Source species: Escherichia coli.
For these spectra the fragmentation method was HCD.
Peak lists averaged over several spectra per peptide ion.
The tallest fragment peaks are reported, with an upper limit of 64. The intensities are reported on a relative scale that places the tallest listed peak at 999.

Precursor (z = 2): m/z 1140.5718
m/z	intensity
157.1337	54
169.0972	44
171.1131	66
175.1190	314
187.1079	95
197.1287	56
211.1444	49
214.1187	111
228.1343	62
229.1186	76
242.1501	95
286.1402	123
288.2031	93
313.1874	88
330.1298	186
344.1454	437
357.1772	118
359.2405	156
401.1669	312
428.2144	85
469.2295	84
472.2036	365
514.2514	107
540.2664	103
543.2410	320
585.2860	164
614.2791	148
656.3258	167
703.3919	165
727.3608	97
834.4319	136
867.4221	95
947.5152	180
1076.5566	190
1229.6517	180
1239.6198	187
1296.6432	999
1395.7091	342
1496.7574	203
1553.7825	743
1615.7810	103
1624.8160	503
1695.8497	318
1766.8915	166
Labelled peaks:
175.1190	y1 +R
288.2031	y2 +L
359.2405	y3 +A
703.3919	y6 +C[+57.0215]AL
834.4319	y7 +M
947.5152	y8 +L
1076.5566	y9 +E
1239.6198	y10 +Y
1296.6432	y11 +G
1395.7091	y12 +V
1496.7574	y13 +T
1553.7825	y14 +G
1624.8160	y15 +A
1695.8497	y16 +A
1766.8915	y17 +A
229.1186	b2 +ID
344.1454	b3 +D
514.2514	b5 +VA
585.2860	b6 +A
656.3258	b7 +A
727.3608	b8 +A
867.4221	b10-H2O
171.1131	int(VA)
214.1187	int(AAA)
242.1501	int(VAA)
286.1402	int(DVA)
313.1874	int(VAAA)
330.1298	int(DDV)
357.1772	int(DVAA)
401.1669	int(DDVA)
Rank 1: IDDVAAAAGTVGYELMC[+57.0215]ALALR - secure, 99%
PTMs: carbamidomethylation on C17; Elemental formula: C98H162N26O32S2; Monoisotopic mass: 2279.1290 Da; Bond coverage: 17 of 21; Protein: Alanine racemase, catabolic (dadX, P29012); Protein positions: 329-350; Organism: Escherichia coli; Residues the ladder does not order: I1-D2, V4-A5, C17-L19